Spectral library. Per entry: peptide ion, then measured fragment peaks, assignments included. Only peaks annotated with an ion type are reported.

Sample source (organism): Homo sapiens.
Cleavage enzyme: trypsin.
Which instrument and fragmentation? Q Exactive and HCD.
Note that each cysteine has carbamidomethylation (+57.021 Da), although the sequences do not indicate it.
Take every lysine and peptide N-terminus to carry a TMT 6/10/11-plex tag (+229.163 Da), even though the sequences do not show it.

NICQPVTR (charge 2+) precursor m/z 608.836
133.043:10% <imm(C(cam))>
158.092:15% <y1-NH3>
169.133:16% <PV-CO internal>
175.119:69% <y1>
197.128:8% <PV internal>
230.170:78% <whole tag>
259.140:26% <y2-NH3>
276.166:10% <y2>
289.096:14% <CQ internal>
298.176:9% <PVT internal>
316.217:13% <a1>
344.213:56% <b1>
429.302:19% <a2>
455.262:31% <y4-NH3>
457.297:48% <b2>
472.288:32% <y4>
583.319:7% <y5-NH3>
589.331:10% <a3>
600.322:16% <prec-NH3++>
617.327:46% <b3>
717.392:29% <a4>
728.359:3% <b4-NH3>
745.386:100% <b4>
760.375:26% <y6>
873.460:24% <y7>
913.510:9% <a6>
941.505:10% <b6>
P(correct): 98%

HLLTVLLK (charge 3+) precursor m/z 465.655
173.128:11% <TV-CO internal>
184.118:2% <b1++>
197.129:2% <LT-H2O internal>
201.123:2% <TV internal>
215.139:2% <LT internal>
230.170:48% <whole tag>
240.660:8% <b2++>
297.202:10% <b3++>
338.720:63% <b4-H2O++>
339.236:8% <a1>
347.726:12% <b4++>
367.229:100% <b1>
376.275:94% <y1>
452.319:10% <a2>
480.313:84% <b2>
489.359:94% <y2>
565.400:3% <a3>
593.397:33% <b3>
602.444:55% <y3>
676.434:41% <b4-H2O>
694.444:29% <b4>
701.510:7% <y4>
775.501:8% <b5-H2O>
793.511:6% <b5>
802.558:6% <y5>
P(correct): 99%

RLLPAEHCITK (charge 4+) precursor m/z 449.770
133.043:25% <imm(C(cam))>
230.170:100% <whole tag>
306.723:7% <b3++>
349.548:12% <b7+++>
355.249:10% <b4++>
376.275:55% <y1>
386.270:3% <b1>
390.767:24% <b5++>
455.289:98% <b6++>
477.323:96% <y2>
482.328:10% <b2-NH3>
523.818:30% <b7++>
590.407:28% <y3>
595.413:10% <b3-NH3>
612.441:3% <b3>
750.439:12% <y4>
752.532:3% <a5>
780.527:6% <b5>
881.580:19% <a6>
909.571:40% <b6>
P(correct): 99%

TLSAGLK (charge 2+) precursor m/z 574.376
230.170:100% <whole tag>
303.223:17% <a1>
331.218:40% <b1>
376.275:50% <y1>
416.306:8% <a2>
426.290:3% <b2-H2O>
444.302:23% <b2>
489.360:26% <y2>
531.333:16% <b3>
565.370:3% <prec-H2O++>
600.391:3% <y4-NH3>
617.419:8% <y4>
631.397:14% <a5>
641.380:10% <b5-H2O>
659.391:26% <b5>
704.451:29% <y5>
744.480:4% <a6>
772.478:18% <b6>
817.533:22% <y6>
P(correct): 95%

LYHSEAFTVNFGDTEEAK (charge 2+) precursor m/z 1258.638
225.098:4% <HS internal>
230.170:100% <whole tag>
301.129:13% <YH internal>
315.259:33% <a1>
343.254:67% <b1>
376.275:45% <y1>
388.161:3% <YHS internal>
447.312:45% <y2>
478.321:13% <a2>
506.317:61% <b2>
558.344:4% <y3-H2O>
576.356:20% <y3>
615.381:29% <a3>
643.376:46% <b3>
705.398:6% <y4>
712.398:3% <b4-H2O>
730.407:22% <b4>
788.436:4% <y5-H2O>
806.445:50% <y5>
831.455:11% <a5>
841.441:5% <b5-H2O>
859.449:38% <b5>
902.493:4% <a6>
930.490:34% <b6>
978.493:26% <y7>
1049.561:4% <a7>
1077.554:19% <b7>
1125.555:16% <y8>
1160.595:16% <b8-H2O>
1178.608:10% <b8>
1222.579:5% <y9-NH3>
1239.607:26% <y9>
1249.641:10% <prec-H2O++>
1338.679:16% <y10>
1391.713:11% <b10>
1421.720:4% <y11-H2O>
1439.714:17% <y11>
1538.777:5% <b11>
1586.791:13% <y12>
1710.829:8% <b13>
1786.882:4% <y14>
1873.899:14% <y15>
2010.953:4% <y16>
P(correct): 99%

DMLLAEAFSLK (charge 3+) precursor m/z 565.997
120.081:55% <imm(F)>
173.092:6% <AE-CO internal>
183.076:1% <AE-H2O internal>
185.129:2% <LA internal>
191.118:7% <AF-CO internal>
201.087:24% <AE internal>
207.113:4% <FS-CO internal>
217.097:4% <FS-H2O internal>
219.113:1% <AF internal>
230.170:25% <whole tag>
235.108:5% <FS internal>
272.124:1% <AEA internal>
345.197:20% <b1>
359.249:1% <y1-NH3>
376.276:85% <y1>
448.243:8% <a2>
476.238:44% <b2>
489.360:49% <y2>
558.382:6% <y3-H2O>
561.326:14% <a3>
576.392:82% <y3>
589.322:100% <b3>
674.410:8% <a4>
702.406:95% <b4>
705.449:3% <y4-H2O>
723.461:27% <y4>
745.446:4% <a5>
773.443:59% <b5>
794.499:10% <y5>
874.494:5% <a6>
902.486:43% <b6>
923.541:1% <y6>
973.523:16% <b7>
994.570:1% <y7>
P(correct): 99%